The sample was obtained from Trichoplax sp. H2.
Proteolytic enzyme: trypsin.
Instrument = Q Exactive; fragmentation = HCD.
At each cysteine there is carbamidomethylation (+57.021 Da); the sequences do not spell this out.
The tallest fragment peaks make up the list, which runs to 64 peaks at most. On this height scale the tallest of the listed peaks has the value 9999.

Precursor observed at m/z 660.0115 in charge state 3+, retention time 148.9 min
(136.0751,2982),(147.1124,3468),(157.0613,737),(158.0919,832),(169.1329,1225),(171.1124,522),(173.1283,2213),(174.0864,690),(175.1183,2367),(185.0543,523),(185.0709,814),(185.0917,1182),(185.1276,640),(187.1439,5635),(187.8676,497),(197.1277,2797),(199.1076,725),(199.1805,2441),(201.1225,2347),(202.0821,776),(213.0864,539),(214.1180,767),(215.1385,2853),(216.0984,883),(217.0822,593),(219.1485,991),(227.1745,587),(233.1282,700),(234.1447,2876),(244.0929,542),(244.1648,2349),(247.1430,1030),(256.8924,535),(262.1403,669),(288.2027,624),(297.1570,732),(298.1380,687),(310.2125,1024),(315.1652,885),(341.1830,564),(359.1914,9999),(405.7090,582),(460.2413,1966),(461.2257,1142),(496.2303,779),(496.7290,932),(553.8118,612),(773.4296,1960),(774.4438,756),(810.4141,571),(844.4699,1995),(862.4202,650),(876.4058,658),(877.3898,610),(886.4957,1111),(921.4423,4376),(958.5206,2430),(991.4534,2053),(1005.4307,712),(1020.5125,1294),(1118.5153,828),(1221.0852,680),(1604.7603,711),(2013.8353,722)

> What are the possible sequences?
1. TLQHPESQVNALSLTPDK - almost certain, 99%

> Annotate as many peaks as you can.
147.1124 = y(1) | 171.1124 = int(TP-CO) | 173.1283 = int(LS-CO) | 185.0917 = int(PD-CO) | 185.1276 = int(AL) | 187.1439 = a(2) | 197.1277 = b(2)-H2O | 199.1076 = int(TP) | 201.1225 = int(LS) | 213.0864 = int(PD) | 214.1180 = int(VN) | 215.1385 = b(2) | 216.0984 = int(SQ) | 217.0822 = int(ES) | 262.1403 = y(2) | 297.1570 = int(SQV-H2O) | 315.1652 = int(SQV) | 341.1830 = y(3)-H2O | 359.1914 = y(3) | 460.2413 = y(4) | 461.2257 = b(8)^2 | 773.4296 = y(7) | 810.4141 = b(15)^2 | 844.4699 = y(8) | 921.4423 = b(8) | 958.5206 = y(9) | 1020.5125 = b(9)

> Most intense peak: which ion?
m/z 359.1914 is labelled y(3), which refers to the last 3 residues (PDK), charge 1+.

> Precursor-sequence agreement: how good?
Theoretical m/z 660.0128; mass error -2.0 ppm.

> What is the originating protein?
Target of rapamycin complex subunit lst8 (TRIADDRAFT_21796, B3RN36, Trichoplax adhaerens), residues 31 to 48.

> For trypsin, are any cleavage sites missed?
Count: 0.